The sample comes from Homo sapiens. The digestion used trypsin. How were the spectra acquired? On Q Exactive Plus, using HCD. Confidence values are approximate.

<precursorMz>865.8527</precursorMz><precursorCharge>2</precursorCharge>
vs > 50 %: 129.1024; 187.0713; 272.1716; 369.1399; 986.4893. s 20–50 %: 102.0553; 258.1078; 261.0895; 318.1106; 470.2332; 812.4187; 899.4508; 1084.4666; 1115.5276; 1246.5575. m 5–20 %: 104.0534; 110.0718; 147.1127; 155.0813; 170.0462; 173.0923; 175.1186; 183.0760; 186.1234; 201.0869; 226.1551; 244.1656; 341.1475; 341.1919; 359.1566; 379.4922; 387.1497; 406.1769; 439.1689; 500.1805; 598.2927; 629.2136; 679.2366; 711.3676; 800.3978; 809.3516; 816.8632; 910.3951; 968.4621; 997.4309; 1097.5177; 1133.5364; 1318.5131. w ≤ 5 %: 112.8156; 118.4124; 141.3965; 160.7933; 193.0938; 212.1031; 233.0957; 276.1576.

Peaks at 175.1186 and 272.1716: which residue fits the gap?
For a gap of 97.0530, the match is proline (P), with residue mass 97.0528.

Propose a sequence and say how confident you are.
1. EAGEMESSTLQES(ph)PR	almost certain, 99%

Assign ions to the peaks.
272.1716 y2; 986.4893 y9-H3PO4; 187.0713 GE internal; 369.1399 b4-H2O; 1115.5276 y10-H3PO4; 899.4508 y8-H3PO4; 258.1078 b3; 1246.5575 y11-H3PO4; 261.0895 EM internal; 102.0553 a1; 1084.4666 y9; 470.2332 y4-H3PO4; 812.4187 y7-H3PO4; 318.1106 GEM internal; 175.1186 y1; 104.0534 immonium M; 387.1497 b4; 711.3676 y6-H3PO4; 500.1805 b5-H2O; 910.3951 y7; 183.0760 b2-H2O; 598.2927 y5-H3PO4; 341.1919 y3-H3PO4; 173.0923 a2; 816.8632 precursor-H3PO4^2; 809.3516 y6; 997.4309 y8; 201.0869 b2; 679.2366 y5-NH3; 359.1566 a4; 439.1689 y3; 233.0957 EM-CO internal

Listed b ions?
b2, b3 and b4.

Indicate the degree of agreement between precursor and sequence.
With a calculated m/z of 865.8506, the error comes to +2.4 ppm.

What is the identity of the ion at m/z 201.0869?
The peak at m/z 201.0869 belongs to b2, i.e. the first 2 residues (EA), charge 1+.